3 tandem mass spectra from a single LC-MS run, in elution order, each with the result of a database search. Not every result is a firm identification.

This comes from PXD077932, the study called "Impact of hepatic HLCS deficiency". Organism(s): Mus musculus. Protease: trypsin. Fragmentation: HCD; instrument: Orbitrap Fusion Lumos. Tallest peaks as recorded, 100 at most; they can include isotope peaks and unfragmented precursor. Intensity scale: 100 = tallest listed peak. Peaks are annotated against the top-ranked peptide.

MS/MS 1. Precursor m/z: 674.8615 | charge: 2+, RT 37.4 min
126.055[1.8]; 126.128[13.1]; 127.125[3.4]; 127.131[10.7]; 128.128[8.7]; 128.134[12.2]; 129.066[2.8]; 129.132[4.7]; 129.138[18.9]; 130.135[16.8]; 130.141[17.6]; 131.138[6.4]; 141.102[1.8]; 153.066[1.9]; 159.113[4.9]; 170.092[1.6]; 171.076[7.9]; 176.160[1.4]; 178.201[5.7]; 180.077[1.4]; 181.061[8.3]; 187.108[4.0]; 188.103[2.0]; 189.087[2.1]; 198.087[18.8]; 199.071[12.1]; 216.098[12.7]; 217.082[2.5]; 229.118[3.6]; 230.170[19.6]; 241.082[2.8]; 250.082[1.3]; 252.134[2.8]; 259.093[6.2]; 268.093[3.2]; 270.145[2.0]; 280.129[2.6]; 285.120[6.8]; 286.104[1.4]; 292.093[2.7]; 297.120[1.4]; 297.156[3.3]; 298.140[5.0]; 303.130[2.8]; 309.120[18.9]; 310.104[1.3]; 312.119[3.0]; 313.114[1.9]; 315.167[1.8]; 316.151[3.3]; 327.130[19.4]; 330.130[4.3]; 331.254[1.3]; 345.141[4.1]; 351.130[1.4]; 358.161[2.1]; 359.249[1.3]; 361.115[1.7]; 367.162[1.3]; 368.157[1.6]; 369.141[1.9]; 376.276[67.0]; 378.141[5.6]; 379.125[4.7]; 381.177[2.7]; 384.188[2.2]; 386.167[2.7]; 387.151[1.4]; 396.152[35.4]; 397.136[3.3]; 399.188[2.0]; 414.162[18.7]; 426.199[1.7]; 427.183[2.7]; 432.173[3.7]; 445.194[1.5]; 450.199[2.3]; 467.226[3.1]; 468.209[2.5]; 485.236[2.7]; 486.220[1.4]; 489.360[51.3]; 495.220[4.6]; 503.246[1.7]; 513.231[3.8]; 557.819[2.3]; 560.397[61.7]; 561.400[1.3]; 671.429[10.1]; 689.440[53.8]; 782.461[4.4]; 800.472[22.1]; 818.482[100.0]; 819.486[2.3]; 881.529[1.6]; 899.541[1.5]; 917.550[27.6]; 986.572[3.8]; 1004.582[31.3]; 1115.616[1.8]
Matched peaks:
376.276  y1+
489.360  y2+
560.397  y3+
689.440  y4+
818.482  y5+
917.550  y6+
1004.582  y7+
217.082  b2+
345.141  b3+
432.173  b4+
359.249  y1-NH3+
671.429  y4-H2O+
800.472  y5-H2O+
899.541  y6-H2O+
986.572  y7-H2O+
1115.616  y8-NH3+
557.819  y8-H2O++
199.071  b2-H2O+
327.130  b3-H2O+
414.162  b4-H2O+
513.231  b5-H2O+
189.087  a2+
159.113  int(SV-CO)
187.108  int(SV)
188.103  int(SQ-CO)
198.087  int(SQ-H2O)
216.098  int(SQ)
229.118  int(VE)
241.082  int(EE-H2O)
259.093  int(EE)
285.120  int(SQS-H2O)
297.156  int(QSV-H2O)
298.140  int(SVE-H2O)
303.130  int(SQS)
312.119  int(EEA-H2O)
315.167  int(QSV)
316.151  int(SVE)
330.130  int(EEA)
358.161  int(VEE)
445.194  int(SVEE)
230.170  cleaved tag
126.128  reporter ion
127.125  reporter ion
127.131  reporter ion
128.128  reporter ion
128.134  reporter ion
129.132  reporter ion
129.138  reporter ion
130.135  reporter ion
130.141  reporter ion
131.138  reporter ion
561.400  y3+ 13C
819.486  y5+ 13C
Assignment: ESQSVEEALK(tmt) 0.99

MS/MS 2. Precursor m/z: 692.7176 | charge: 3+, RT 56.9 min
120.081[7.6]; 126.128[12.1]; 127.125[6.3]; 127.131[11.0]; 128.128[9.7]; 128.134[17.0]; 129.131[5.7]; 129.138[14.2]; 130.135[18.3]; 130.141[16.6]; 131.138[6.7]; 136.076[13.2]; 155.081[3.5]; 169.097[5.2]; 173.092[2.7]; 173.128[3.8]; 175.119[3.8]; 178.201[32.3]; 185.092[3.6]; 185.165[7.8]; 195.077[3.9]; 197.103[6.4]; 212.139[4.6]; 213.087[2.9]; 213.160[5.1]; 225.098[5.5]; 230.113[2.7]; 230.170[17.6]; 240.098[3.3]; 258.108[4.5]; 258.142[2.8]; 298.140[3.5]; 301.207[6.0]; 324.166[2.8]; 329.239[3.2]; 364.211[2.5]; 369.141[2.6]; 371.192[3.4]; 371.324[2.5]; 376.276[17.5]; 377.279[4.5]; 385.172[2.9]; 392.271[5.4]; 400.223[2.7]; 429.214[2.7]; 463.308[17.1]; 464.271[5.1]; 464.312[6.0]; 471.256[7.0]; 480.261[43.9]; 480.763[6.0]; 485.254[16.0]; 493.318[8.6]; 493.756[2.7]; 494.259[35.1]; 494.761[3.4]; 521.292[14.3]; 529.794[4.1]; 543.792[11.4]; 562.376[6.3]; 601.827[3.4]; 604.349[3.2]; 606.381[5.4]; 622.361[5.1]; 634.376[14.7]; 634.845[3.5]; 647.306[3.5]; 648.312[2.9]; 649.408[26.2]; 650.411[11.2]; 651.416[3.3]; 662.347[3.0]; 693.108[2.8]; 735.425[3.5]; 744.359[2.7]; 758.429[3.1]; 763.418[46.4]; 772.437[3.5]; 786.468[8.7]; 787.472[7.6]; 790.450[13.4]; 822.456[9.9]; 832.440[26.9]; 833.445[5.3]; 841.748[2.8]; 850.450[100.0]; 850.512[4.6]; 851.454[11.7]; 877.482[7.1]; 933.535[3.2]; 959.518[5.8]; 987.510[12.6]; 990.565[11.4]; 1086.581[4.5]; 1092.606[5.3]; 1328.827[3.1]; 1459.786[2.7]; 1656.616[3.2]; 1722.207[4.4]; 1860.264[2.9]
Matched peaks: -
Assignment: no reliable match

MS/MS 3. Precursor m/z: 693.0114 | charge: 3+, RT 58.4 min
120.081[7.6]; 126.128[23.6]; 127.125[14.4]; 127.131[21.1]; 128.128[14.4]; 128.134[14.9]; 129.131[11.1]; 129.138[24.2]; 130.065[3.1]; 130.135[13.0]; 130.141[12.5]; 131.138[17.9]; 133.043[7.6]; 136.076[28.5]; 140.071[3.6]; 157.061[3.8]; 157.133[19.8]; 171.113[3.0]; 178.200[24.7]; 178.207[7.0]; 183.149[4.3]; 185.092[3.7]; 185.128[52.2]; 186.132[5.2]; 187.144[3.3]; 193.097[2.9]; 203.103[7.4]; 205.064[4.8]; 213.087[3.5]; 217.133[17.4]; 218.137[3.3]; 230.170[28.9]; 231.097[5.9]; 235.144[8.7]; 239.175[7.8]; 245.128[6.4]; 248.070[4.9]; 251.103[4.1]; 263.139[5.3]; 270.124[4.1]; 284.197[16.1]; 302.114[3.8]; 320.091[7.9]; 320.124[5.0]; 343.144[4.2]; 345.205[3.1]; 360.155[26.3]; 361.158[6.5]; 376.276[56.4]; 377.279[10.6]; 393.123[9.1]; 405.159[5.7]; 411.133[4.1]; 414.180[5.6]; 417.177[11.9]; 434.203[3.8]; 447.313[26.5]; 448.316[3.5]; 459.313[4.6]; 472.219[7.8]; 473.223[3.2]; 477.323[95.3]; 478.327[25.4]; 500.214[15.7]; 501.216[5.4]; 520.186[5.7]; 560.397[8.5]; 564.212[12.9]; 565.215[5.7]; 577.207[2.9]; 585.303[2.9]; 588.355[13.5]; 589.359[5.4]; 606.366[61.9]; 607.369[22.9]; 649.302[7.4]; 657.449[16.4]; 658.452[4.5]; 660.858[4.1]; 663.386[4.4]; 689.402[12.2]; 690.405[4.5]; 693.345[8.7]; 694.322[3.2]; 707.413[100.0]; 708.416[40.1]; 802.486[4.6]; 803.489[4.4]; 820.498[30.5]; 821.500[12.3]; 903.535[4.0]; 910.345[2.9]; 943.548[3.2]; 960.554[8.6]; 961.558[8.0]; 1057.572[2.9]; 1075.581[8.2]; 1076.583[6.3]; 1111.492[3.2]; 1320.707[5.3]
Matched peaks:
376.276  y1+
477.323  y2+
606.366  y3+
707.413  y4+
820.498  y5+
185.128  b2+
284.197  b3+
459.313  y2-H2O+
588.355  y3-H2O+
689.402  y4-H2O+
345.205  y4-H2O++
802.486  y5-H2O+
903.535  y6-CH4SO+
960.554  y7-CH4SO+
1075.581  y8-CH4SO+
157.133  a2+
171.113  int(AV)
203.103  int(TE-CO)
205.064  int(GM(ox))
213.087  int(TE-H2O)
217.133  int(PF-CO)
231.097  int(TE)
235.144  int(VY-CO)
245.128  int(PF)
248.070  int(SC(cam))
251.103  int(YS)
263.139  int(VY)
320.091  int(DGM(ox))
320.124  int(FDG)
360.155  int(PFD)
393.123  int(YSC(cam)-H2O)
405.159  int(C(cam)PF)
411.133  int(YSC(cam))
417.177  int(PFDG)
520.186  int(C(cam)PFD)
564.212  int(PFDGM(ox))
120.081  F immonium
133.043  C(cam) immonium
136.076  Y immonium
230.170  cleaved tag
126.128  reporter ion
127.125  reporter ion
127.131  reporter ion
128.128  reporter ion
128.134  reporter ion
129.131  reporter ion
129.138  reporter ion
130.135  reporter ion
130.141  reporter ion
131.138  reporter ion
186.132  b2+ 13C
218.137  int(PF-CO) 13C
361.158  int(PFD) 13C
377.279  y1+ 13C
478.327  y2+ 13C
565.215  int(PFDGM(ox)) 13C
589.359  y3-H2O+ 13C
607.369  y3+ 13C
690.405  y4-H2O+ 13C
708.416  y4+ 13C
803.489  y5-H2O+ 13C
821.500  y5+ 13C
961.558  y7-CH4SO+ 13C
1076.583  y8-CH4SO+ 13C
Assignment: IAVYSC(cam)PFDGM(ox)ITETK(tmt) 0.95